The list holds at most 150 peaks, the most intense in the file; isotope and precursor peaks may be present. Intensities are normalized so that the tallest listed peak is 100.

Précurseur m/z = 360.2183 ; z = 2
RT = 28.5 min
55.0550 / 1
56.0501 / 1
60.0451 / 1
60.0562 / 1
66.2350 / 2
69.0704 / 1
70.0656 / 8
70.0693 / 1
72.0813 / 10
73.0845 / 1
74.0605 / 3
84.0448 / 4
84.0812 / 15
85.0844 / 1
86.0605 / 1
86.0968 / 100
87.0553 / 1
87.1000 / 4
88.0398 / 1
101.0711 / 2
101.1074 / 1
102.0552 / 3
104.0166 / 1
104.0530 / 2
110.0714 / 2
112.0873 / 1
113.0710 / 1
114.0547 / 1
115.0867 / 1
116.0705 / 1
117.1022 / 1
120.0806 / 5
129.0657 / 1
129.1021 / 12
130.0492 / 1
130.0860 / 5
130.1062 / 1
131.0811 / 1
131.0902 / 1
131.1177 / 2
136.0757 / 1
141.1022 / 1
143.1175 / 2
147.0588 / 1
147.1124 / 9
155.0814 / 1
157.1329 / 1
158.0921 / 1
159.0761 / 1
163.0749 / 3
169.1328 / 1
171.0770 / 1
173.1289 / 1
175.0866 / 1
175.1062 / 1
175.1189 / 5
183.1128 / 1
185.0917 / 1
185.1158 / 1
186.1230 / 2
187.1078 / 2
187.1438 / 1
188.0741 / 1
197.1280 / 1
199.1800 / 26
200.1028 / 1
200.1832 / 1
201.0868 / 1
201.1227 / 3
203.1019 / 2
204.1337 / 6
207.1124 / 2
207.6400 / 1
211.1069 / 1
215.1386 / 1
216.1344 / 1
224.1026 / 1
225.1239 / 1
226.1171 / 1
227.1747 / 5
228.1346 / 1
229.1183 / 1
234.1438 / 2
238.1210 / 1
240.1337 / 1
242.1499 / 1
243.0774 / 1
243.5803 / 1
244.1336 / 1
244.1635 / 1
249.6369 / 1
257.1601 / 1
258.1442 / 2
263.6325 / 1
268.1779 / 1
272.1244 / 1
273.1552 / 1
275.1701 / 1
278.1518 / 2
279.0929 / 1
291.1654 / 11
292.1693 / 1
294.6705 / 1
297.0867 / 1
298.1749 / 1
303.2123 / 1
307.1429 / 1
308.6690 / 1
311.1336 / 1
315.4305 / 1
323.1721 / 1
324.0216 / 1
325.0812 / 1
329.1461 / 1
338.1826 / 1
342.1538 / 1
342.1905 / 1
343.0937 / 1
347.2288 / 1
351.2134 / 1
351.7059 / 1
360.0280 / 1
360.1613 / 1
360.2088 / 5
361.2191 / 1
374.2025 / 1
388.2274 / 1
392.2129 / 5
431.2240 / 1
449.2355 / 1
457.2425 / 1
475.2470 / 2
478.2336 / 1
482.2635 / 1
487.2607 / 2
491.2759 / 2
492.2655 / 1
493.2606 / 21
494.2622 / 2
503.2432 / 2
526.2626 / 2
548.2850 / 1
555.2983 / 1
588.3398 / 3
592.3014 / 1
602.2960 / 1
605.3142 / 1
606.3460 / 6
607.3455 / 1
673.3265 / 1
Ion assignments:
* 147.1124 = y1 +K
* 204.1337 = y2 +G
* 291.1654 = y3 +S
* 392.2129 = y4 +T
* 493.2606 = y5 +T
* 606.3460 = y6 +L
* 227.1747 = b2 +LL
* 129.1021 = y1-H2O
* 130.0860 = y1-NH3
* 186.1230 = y2-H2O
* 187.1078 = y2-NH3
* 273.1552 = y3-H2O
* 374.2025 = y4-H2O
* 475.2470 = y5-H2O
* 294.6705 = y6-H2O^2
* 199.1800 = a2
* 351.2134 = precursor-H2O^2
* 351.7059 = precursor-NH3^2
* 175.1062 = internal TT-CO
* 185.0917 = internal TT-H2O
* 187.1438 = internal LT-CO
* 197.1280 = internal LT-H2O
* 203.1019 = internal TT
* 215.1386 = internal LT
* 60.0451 = immonium S
* 74.0605 = immonium T
* 84.0812 = immonium K-NH3
* 86.0968 = immonium L/I
* 101.1074 = immonium K
* 85.0844 = immonium K-NH3 isotope
* 87.1000 = immonium L/I isotope
* 130.1062 = y1-H2O isotope
* 131.0902 = y1-NH3 isotope
* 200.1832 = a2 isotope
* 292.1693 = y3 isotope
* 494.2622 = y5 isotope
* 607.3455 = y6 isotope
Call: LLTTSGK
Certainty: 99%
PTMs: none
Monoisotopic mass: 718.4225 Da
Bond coverage: 6 of 6
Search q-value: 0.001
Stretches of unproven order: none

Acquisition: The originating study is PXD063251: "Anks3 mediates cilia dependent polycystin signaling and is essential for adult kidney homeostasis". The analysed material came from Mus musculus. Cleaved with trypsin. Source instrument: Q Exactive Plus.